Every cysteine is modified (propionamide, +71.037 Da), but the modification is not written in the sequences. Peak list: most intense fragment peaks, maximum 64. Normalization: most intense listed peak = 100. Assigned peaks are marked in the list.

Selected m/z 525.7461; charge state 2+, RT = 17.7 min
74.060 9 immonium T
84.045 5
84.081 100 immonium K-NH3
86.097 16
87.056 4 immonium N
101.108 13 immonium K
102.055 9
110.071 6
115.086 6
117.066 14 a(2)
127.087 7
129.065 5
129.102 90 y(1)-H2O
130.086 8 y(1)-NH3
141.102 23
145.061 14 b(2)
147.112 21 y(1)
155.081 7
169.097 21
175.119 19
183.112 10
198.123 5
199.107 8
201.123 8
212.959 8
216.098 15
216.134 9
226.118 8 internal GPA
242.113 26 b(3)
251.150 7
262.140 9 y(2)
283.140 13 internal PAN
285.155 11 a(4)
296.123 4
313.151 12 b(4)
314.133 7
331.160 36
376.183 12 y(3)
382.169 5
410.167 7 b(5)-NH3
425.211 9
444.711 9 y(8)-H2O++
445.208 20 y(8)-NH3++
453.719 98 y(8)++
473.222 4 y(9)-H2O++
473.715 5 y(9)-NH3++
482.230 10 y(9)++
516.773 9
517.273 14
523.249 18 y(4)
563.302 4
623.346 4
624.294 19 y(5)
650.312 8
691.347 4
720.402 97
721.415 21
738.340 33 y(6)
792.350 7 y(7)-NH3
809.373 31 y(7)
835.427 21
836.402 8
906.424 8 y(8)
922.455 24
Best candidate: SGPANTFNDK, near certain, 99%
Mods: none
Formula: C44H67N13O17
Share of listed intensity explained: 57%
Source protein: Leucine--tRNA ligase, cytoplasmic (LARS1, A0A3S5ZPT9)
Protein's organism: Bos taurus
Order not shown by the fragments: none
Likely co-fragmented peptide: KSDPVVSYR/2 at m/z 525.78, with y(1) at 175.119, b(2) at 216.134, b(3) at 331.160, y(3) at 425.211, y(5) at 623.346, y(6) at 720.402, y(7) at 835.427, y(8) at 922.455

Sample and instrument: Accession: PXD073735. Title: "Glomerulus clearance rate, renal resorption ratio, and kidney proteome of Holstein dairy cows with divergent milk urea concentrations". Taxonomy: Bos taurus. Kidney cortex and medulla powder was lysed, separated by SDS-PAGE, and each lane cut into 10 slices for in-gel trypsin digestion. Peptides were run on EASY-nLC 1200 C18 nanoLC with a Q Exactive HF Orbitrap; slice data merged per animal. Sample conditions: strain: German Holstein; material: kidney cortex and medulla; medium: total mixed ration, 15% crude protein. Cleavage enzyme: trypsin. Mass spectrometer: Q Exactive HF.